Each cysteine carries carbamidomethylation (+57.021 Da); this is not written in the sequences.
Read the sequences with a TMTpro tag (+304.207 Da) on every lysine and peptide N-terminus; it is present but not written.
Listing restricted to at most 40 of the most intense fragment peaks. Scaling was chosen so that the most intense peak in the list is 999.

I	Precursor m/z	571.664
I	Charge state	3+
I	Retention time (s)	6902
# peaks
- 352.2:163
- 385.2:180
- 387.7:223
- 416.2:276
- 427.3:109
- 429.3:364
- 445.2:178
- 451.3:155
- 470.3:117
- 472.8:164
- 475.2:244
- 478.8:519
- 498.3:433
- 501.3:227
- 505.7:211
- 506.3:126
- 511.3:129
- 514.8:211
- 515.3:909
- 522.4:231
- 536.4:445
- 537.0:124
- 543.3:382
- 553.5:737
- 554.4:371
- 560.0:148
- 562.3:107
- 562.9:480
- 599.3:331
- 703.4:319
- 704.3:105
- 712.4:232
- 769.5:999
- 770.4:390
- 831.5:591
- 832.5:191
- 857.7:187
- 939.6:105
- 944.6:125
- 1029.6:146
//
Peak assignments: 498.3 y(3) +WHR; 599.3 y(4) +T; 712.4 y(5) +L; 769.5 y(6) +G; 385.2 y(6)^2+; 939.6 y(8) +GI; 470.3 y(8)^2+; 505.7 y(9)^2+ +A; 475.2 b(2) +VA; 703.4 b(4) +VE; 831.5 b(6) +AG; 416.2 b(6)^2+; 944.6 b(7) +I; 472.8 b(7)^2+; 501.3 b(8)^2+ +G; 704.3 b(4) 13C; 770.4 y(6) 13C; 832.5 b(6) 13C
Sequence: VAVEAGIGLTWHR
How sure: 0.99
Other possibilities: none
Formula: C72[13C]7H126N20[15N]2O20
Calculated mass: 1711.9694 Da
Intensity explained: 45%
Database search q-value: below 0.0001
Protein: Transketolase (KY5_1859, A0A291Q5W8)
Location: 636-648

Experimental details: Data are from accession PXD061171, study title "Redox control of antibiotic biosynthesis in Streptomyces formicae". Sample from Streptomyces formicae. Sample details: material: whole-cell biomass; medium: SFM agar; time: 5 days growth. Cleavage enzyme: trypsin. Spectra were acquired by CID fragmentation; the instrument was Orbitrap Eclipse. MS2 resolution: low (0.5 m/z tolerance).